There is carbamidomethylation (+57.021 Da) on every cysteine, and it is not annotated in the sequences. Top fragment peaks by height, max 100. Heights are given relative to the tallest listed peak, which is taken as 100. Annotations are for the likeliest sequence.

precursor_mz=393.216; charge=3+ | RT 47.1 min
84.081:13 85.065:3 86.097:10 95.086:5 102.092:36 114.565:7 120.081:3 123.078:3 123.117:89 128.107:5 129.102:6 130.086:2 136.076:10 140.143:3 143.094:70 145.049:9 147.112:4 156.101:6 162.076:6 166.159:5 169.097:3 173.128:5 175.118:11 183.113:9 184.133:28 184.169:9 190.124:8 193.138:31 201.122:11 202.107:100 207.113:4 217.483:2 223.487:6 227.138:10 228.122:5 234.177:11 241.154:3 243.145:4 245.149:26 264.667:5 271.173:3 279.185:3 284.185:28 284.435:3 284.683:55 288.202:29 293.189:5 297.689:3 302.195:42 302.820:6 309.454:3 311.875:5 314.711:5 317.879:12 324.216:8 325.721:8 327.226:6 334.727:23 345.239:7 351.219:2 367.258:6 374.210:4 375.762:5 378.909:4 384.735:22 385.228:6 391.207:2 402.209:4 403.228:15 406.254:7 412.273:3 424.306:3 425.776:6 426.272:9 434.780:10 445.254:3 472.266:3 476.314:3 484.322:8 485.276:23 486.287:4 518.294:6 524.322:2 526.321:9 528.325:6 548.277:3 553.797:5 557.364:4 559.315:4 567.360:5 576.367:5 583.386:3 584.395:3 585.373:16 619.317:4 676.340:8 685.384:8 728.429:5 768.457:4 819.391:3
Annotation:
* 175.118 = y1
* 288.202 = y2
* 403.228 = y3
* 559.315 = y5
* 472.266 = y8++
* 553.797 = y9++
* 391.207 = b3
* 619.317 = b5
* 676.340 = b6
* 271.173 = y2-NH3
* 485.276 = y4-NH3
* 207.113 = a2
* 86.097 = Imm-L/I
* 136.076 = Imm-Y
Candidates:
#1 AYRLDGVDLR [0.90]
Modified residues: none | Chemical formula: C51H84N16O16 | Calculated monoisotopic mass: 1176.6251 Da | Intensity explained: 12% | Bonds covered: 8 of 9 | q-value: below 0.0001 | Protein match: Lactase/phlorizin hydrolase (Lct, F8VPT3) | Protein positions: 1306-1315 | Measured neutral mass: 1176.626 Da | Stretches of unproven order: L4-D5

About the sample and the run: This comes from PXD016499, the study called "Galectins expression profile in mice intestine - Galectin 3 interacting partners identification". Source species: Mus musculus. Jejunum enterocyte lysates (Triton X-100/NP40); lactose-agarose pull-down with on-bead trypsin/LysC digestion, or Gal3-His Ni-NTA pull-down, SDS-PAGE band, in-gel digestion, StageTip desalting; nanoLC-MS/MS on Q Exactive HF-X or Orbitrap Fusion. Recorded for this sample: strain: C57BL/6; material: jejunum enterocytes. Digest: trypsin. Fragmentation technique: HCD.